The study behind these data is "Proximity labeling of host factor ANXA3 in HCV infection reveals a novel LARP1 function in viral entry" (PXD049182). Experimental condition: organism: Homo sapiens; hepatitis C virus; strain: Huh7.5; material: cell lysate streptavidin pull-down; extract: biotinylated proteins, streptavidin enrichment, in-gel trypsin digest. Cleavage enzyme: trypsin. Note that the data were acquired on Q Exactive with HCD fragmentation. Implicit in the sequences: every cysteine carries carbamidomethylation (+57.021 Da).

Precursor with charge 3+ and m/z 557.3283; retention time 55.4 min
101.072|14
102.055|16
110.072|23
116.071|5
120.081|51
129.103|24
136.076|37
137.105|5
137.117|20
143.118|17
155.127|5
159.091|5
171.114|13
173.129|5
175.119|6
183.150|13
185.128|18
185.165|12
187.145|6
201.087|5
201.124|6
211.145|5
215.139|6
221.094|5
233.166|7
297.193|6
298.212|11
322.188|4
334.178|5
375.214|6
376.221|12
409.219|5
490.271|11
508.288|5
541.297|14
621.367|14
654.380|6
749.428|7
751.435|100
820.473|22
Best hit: ALHSVLQAVPLNELR[Label:13C(6)15N(4)] - 99%
Modifications: a heavy SILAC label on R15
Bond coverage: 11 of 14
Precursor neutral mass: 1668.963 Da
Explained peaks: immonium Q at 101.072, immonium E at 102.055, immonium H at 110.072, internal AV-CO at 143.118, internal AV at 171.114, internal PL-CO at 183.150, b2 at 185.128, internal PL at 211.145, y2 at 298.212, b3 at 322.188, y6++ at 376.221, b4 at 409.219, b5 at 508.288, y4 at 541.297, b6 at 621.367, y5 at 654.380, b7 at 749.428, y6 at 751.435, b8 at 820.473